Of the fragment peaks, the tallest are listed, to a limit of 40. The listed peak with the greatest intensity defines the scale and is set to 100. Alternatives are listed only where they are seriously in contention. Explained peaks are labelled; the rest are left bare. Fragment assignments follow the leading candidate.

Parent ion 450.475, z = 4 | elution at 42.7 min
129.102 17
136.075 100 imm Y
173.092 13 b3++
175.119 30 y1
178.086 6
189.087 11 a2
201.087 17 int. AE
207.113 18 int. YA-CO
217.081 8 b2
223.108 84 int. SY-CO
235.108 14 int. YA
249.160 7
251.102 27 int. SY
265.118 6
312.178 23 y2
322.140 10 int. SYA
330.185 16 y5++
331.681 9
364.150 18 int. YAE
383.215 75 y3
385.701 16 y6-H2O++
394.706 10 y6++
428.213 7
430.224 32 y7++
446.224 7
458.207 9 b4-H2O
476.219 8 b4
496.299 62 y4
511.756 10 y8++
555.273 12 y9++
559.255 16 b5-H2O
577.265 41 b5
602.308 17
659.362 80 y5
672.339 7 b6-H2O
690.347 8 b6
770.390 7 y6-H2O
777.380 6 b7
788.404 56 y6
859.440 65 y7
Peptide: SEKMTLSYAEYLAHR
Estimated confidence: 0.99
Modified residues: none; Molecular formula: C79H123N21O25S; Monoisotopic mass: 1797.8720 Da; Explained intensity: 92%; Backbone bonds with an ion: 13 of 14; Protein match: Nuclear protein AMMECR1 (AMMECR1, Q9Y4X0); Order not fixed by the main ion series: S1-E2

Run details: Organism(s): Homo sapiens. Flag-Trap immunoprecipitation of JUNB-FLAG, on-bead reduction (DTT), alkylation (chloroacetamide), overnight Arg-C digestion, C18 desalting; nanoLC (Ultimate 3000, EASY-spray) coupled to Orbitrap Eclipse, label-free DDA. Recorded for this sample: strain: HAP1; material: cells; genotype: ADO knockout, transfected with JUNB-FLAG plasmid; health: chronic myelogenous leukemia derived cell line; treatment: non-targeting control siRNA; dose: 25 nM siRNA; medium: IMDM; extract: JUNB-FLAG immunoprecipitation (Flag-Trap), Arg-C digest. Which instrument and fragmentation? Orbitrap Eclipse and HCD.